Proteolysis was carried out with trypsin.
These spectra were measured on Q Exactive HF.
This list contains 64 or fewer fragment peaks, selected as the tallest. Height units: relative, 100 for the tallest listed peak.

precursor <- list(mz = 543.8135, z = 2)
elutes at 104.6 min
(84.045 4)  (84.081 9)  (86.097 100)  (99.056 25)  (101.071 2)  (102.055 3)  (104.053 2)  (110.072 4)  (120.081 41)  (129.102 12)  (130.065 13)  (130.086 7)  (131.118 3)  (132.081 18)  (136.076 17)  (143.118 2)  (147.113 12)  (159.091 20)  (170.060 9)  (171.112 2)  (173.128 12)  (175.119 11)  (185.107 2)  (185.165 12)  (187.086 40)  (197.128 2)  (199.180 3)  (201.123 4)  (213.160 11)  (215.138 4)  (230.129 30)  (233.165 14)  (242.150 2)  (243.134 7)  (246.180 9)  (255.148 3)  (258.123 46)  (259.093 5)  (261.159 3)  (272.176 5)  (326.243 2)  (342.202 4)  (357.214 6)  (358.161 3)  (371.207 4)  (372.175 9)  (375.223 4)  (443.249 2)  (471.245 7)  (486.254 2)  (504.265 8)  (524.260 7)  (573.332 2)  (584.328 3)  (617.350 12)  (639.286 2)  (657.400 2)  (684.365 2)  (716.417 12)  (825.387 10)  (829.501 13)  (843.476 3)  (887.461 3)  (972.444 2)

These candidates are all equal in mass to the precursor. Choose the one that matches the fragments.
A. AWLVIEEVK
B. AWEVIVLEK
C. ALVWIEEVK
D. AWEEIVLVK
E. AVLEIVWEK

Choice A (AWLVIEEVK).

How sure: near certain, 99%
Marked peaks:
- 84.045: immonium E-H2O
- 84.081: immonium K-NH3
- 86.097: immonium L/I
- 102.055: immonium E
- 129.102: y1-H2O
- 130.086: y1-NH3
- 147.113: y1
- 159.091: immonium W
- 185.165: internal-LV-CO
- 213.160: internal-LV
- 215.138: internal-IE-CO
- 230.129: a2
- 243.134: internal-IE
- 246.180: y2
- 258.123: b2
- 259.093: internal-EE
- 326.243: internal-LVI
- 342.202: internal-VIE
- 357.214: y3-H2O
- 358.161: internal-EEV
- 371.207: b3
- 372.175: internal-IEE
- 375.223: y3
- 471.245: internal-VIEE
- 486.254: y4-H2O
- 504.265: y4
- 617.350: y5
- 716.417: y6
- 829.501: y7